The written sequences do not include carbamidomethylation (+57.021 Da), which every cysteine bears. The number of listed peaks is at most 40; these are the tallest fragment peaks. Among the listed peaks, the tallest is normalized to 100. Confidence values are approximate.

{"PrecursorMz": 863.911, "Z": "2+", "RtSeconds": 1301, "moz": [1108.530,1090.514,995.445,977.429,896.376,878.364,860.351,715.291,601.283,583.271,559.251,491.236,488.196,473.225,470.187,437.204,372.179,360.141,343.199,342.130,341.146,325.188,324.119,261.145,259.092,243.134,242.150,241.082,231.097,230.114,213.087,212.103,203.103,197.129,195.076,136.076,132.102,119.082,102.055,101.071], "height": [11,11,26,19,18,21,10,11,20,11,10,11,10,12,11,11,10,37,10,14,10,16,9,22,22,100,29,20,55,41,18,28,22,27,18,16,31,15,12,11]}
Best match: TQGGSQSSYVLQTEEL [99%]
Formula: C72H115N19O30
Theoretical neutral mass: 1725.8057 Da
Cleavages seen: 8 of 15
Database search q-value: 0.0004
From protein: Semenogelin-2 (SEMG2, Q02383)
Location: 186-201
Annotation:
243.13 y2-H2O
231.10 TE internal
230.11 b2
360.14 TEE internal
132.10 y1
242.15 LQ internal
212.10 b2-H2O
995.45 b10
259.09 EE internal
203.10 TE-CO internal
261.15 y2
878.36 b9-H2O
241.08 EE-H2O internal
601.28 y5-H2O
977.43 b10-H2O
896.38 b9
213.09 b2-NH3
325.19 LQT-H2O internal
136.08 Y immonium
342.13 TEE-H2O internal
473.23 y4-H2O
102.06 E immonium
1090.51 b11-H2O
101.07 Q immonium
1108.53 b11
491.24 y4
437.20 SSYV internal
372.18 y3-H2O
343.20 LQT internal
559.25 b6

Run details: Sample: Homo sapiens. Sample details: material: sperm; extract: acid-extracted protamines, gel bands of protamine 1 and 2. Digest: trypsin. Spectra from Orbitrap Fusion Lumos.